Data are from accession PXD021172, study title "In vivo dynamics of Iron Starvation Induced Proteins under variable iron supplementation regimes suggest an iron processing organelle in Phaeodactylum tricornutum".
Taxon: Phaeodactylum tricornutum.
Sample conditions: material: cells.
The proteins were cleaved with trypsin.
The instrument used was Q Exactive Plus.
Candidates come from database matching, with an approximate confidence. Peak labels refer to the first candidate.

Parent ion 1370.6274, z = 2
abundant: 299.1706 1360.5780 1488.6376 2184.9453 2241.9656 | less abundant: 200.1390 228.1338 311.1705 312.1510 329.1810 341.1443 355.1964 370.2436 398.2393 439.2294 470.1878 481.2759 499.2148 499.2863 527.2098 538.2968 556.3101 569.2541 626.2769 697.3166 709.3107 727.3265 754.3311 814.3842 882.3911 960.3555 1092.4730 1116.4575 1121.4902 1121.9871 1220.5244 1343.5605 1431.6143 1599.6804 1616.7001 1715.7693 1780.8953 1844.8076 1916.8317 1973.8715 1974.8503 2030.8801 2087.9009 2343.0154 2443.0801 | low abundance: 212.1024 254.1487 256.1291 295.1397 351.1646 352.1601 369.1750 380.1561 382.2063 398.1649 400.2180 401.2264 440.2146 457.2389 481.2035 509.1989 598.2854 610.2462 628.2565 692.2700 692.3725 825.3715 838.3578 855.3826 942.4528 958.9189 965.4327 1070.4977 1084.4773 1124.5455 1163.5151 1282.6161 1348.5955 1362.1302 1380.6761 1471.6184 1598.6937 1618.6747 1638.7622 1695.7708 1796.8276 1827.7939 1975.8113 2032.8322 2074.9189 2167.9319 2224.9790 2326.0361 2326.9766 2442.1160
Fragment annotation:
960.3555	y8
1116.4575	y9 +R
1360.5780	y11 +PF
1431.6143	y12 +A
1488.6376	y13 +G
1616.7001	y14 +Q
1715.7693	y15 +V
1844.8076	y16 +E
2030.8801	y18 +GE
2087.9009	y19 +G
2184.9453	y20 +P
2241.9656	y21 +G
1121.4902	y21²⁺
2343.0154	y22 +T
299.1706	b3 +AVQ
398.2393	b4 +V
499.2863	b5 +T
556.3101	b6 +G
1124.5455	b12
1380.6761	b15 +QGA
1780.8953	b18 +PFR
1343.5605	y11-NH3
1471.6184	y13-NH3
1598.6937	y14-H2O
1599.6804	y14-NH3
1827.7939	y16-NH3
2167.9319	y20-NH3
481.2759	b5-H2O
538.2968	b6-H2O
692.3725	b8-H2O
370.2436	a4
200.1390	int(VQ-CO)
212.1024	int(GPG)
228.1338	int(VQ)
256.1291	int(TGP)
311.1705	int(QVT-H2O)
329.1810	int(QVT)
341.1443	int(PGGE)
355.1964	int(VTGP)
401.2264	int(PFR)
470.1878	int(PGGEE)
569.2541	int(PGGEEV)
1121.9871	y21²⁺+i
Sequence: AVQVTGPGGEEVQGAPFRPSNDYDSY
Probability correct: 99%
Also possible: -
Modifications: none
Elemental formula: C119H174N32O43
Error: -0.4 ppm
Share of listed intensity explained: 69%
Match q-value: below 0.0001
Protein match: CSD domain-containing protein (PTTT1_LOCUS41970, A0A8J9X8C8)
Residues: 66-91
Protein's organism: Phaeodactylum tricornutum
Measured neutral mass: 2739.240 Da
Stretches of unproven order: A1-Q3, G9-E10, P16-F17, P19-Y26